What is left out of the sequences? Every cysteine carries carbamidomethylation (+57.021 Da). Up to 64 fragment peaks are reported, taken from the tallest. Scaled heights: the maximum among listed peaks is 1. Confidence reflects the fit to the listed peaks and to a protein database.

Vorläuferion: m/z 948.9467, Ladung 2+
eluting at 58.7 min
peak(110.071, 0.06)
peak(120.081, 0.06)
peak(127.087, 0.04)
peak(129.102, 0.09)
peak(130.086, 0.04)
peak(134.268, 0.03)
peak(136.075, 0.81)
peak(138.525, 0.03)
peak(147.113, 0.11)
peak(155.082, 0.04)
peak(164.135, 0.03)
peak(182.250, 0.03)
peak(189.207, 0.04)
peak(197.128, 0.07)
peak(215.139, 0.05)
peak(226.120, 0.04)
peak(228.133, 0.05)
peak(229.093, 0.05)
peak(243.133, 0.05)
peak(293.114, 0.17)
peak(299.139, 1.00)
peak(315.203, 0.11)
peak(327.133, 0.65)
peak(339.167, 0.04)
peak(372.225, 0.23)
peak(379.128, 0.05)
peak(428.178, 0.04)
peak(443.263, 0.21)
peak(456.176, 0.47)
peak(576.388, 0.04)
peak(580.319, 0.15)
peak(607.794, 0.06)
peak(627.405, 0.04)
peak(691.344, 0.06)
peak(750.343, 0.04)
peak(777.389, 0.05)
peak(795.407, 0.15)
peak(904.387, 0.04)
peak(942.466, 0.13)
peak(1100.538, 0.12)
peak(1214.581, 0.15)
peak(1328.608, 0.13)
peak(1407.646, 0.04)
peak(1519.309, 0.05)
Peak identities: 299.139 (a2) | 136.075 (imm Y) | 327.133 (b2) | 456.176 (b3) | 372.225 (y4) | 443.263 (y5) | 293.114 (internal YE) | 580.319 (y6) | 795.407 (y8) | 1214.581 (y12) | 942.466 (y9) | 1328.608 (y13) | 1100.538 (y11) | 315.203 (y3) | 147.113 (y1) | 129.102 (y1-H2O) | 691.344 (y7-NH3) | 110.071 (imm H) | 120.081 (imm F) | 607.794 (y12(2+)) | 215.139 (internal EI-CO) | 228.133 (internal IN) | 243.133 (internal EI) | 777.389 (y8-H2O) | 229.093 (internal NN) | 130.086 (y1-NH3) | 428.178 (a3) | 226.120 (internal AGP) | 155.082 (internal GP) | 127.087 (internal GP-CO)
First choice: YYEINNGTFSQHAGPAK
Certainty: very strong
Mods: none
Chemical formula: C85H121N23O27
Intensity explained: 90%
Bond coverage: 12 of 16
Neutral mass: 1895.879 Da
Residues whose order the peaks leave open: G7-T8, S10-Q11, P15-A16

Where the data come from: The digesting enzyme was trypsin. Fragmentation by HCD; spectra measured on Q Exactive.